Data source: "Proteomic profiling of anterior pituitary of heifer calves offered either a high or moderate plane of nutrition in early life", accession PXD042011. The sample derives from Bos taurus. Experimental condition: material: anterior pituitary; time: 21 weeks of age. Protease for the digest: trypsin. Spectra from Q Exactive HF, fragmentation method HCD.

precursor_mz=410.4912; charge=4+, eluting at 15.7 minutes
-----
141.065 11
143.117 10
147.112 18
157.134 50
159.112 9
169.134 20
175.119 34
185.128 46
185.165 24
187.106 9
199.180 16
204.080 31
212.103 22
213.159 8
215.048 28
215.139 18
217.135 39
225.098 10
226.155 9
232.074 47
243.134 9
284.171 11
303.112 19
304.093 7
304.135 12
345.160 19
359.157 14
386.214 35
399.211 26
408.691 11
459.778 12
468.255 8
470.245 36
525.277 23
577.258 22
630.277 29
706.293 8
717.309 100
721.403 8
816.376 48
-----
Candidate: RTQPPPKLPVGPSHK (prob. 90%)
Modified residues: none
Share of listed intensity explained: 13%
Bonds covered: 6 of 14
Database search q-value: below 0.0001
Protein match: NADH dehydrogenase [ubiquinone] 1 alpha subcomplex subunit 7 (NDUFA7, Q05752)
Location: 34-48
Organism: Bos taurus
Neutral mass: 1637.936 Da
What each peak is:
* 386.214 = b3+
* 525.277 = y5+
* 147.112 = y1+
* 459.778 = b8++
* 284.171 = y2+
* 721.403 = y7+
* 468.255 = y4+